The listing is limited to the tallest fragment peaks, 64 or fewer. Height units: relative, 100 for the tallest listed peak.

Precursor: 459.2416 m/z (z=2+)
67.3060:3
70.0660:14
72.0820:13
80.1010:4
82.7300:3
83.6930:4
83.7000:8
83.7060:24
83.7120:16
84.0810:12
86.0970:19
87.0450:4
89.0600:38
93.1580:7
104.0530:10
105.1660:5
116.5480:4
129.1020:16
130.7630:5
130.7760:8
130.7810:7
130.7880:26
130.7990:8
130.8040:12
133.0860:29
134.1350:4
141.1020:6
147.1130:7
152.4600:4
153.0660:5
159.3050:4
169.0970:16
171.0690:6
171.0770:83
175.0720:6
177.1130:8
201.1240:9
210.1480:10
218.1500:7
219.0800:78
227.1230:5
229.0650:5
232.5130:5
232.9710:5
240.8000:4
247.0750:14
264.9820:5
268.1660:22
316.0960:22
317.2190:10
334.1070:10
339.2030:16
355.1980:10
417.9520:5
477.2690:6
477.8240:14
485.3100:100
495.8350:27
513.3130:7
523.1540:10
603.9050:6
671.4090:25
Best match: DMSVPAVAK
Certainty: almost certain
Other contenders: none close
Mods: none
Monoisotopic mass: 916.4688 Da
Error: -0.2 ppm
Explained intensity: 45%
Cleavages seen: 6 of 8
Protein: Lon protease homolog 2, peroxisomal (LONP2, Q86WA8)
Protein positions: 162-170
Protein's organism: Homo sapiens
Measured neutral mass: 916.469 Da
Assigned peaks: 147.1130 is y1, 218.1500 is y2, 317.2190 is y3, 485.3100 is y5, 671.4090 is y7, 247.0750 is b2, 334.1070 is b3, 129.1020 is y1-H2O, 201.1240 is y2-NH3, 229.0650 is b2-H2O, 316.0960 is b3-H2O, 219.0800 is a2, 268.1660 is int. VPA, 339.2030 is int. PAVA, 355.1980 is int. SVPA, 70.0660 is P immonium, 72.0820 is V immonium, 84.0810 is K-NH3 immonium, 104.0530 is M immonium

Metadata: The sample analysed here came from Homo sapiens. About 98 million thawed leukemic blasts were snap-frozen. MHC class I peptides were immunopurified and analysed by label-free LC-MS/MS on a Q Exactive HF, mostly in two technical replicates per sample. Recorded for this sample: material: leukemic blasts; clinical group: acute myeloid leukemia; extract: MHC class I peptides. Digestion protocol: none (no protease). The mass spectrometer was Q Exactive HF.